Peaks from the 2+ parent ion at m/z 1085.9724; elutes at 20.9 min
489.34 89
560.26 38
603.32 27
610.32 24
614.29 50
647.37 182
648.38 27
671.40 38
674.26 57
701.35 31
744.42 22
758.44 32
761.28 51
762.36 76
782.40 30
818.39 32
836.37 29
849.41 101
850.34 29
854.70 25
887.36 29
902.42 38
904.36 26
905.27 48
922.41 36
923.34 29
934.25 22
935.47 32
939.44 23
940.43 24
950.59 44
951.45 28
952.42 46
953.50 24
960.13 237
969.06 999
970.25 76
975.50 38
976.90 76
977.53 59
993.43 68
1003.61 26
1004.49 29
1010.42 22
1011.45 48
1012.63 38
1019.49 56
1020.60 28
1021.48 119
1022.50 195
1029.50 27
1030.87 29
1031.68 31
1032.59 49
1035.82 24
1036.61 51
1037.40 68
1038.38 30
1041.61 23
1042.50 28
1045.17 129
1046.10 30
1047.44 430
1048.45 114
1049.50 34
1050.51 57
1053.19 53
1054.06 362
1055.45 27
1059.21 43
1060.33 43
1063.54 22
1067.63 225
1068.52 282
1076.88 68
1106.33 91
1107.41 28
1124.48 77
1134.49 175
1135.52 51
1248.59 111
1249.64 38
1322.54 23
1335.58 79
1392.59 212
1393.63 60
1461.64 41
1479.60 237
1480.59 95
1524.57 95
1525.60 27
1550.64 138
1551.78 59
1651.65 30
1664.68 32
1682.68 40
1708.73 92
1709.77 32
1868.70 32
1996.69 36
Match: M[Oxidation]SPMGTASGSNSPTSDSASVQR
Conf.: 0.55
Could also be: MSPM[Oxidation]GTASGSNSPTSDSASVQR - 0.45
Same sequence; the site is what is uncertain.
Identified fragments (best match):
| m/z | ion |
|---|---|
| 489.34 | y4 |
| 560.26 | y5 |
| 603.32 | b6-H2O |
| 647.37 | y6 |
| 648.38 | y6 M+1 |
| 674.26 | b7-H2O |
| 744.42 | y7-H2O |
| 761.28 | b8-H2O |
| 762.36 | y7 |
| 836.37 | b9 |
| 849.41 | y8 |
| 850.34 | y8 M+1 |
| 905.27 | b10-H2O |
| 923.34 | b10 |
| 960.13 | y20-H2O^2 |
| 969.06 | y20^2 |
| 1029.50 | y10-H2O |
| 1037.40 | b11 |
| 1038.38 | b11 M+1 |
| 1047.44 | y10 |
| 1048.45 | y10 M+1 |
| 1106.33 | b12-H2O |
| 1124.48 | b12 |
| 1134.49 | y11 |
| 1135.52 | y11 M+1 |
| 1248.59 | y12 |
| 1249.64 | y12 M+1 |
| 1322.54 | b14 |
| 1335.58 | y13 |
| 1392.59 | y14 |
| 1393.63 | y14 M+1 |
| 1461.64 | y15-H2O |
| 1479.60 | y15 |
| 1480.59 | y15 M+1 |
| 1524.57 | b16 |
| 1525.60 | b16 M+1 |
| 1550.64 | y16 |
| 1551.78 | y16 M+1 |
| 1651.65 | y17 |
| 1664.68 | b18-H2O |
| 1682.68 | b18 |
| 1708.73 | y18 |
| 1709.77 | y18 M+1 |
| 1868.70 | b20 |

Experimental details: Experimental condition: run type: standard; material: synthetic tryptic peptide pool. The mass spectrometer used was Orbitrap Fusion ETD, with CID as the fragmentation method. The fragment scans are low resolution (about ±0.5 m/z). The peptides are synthetic standards.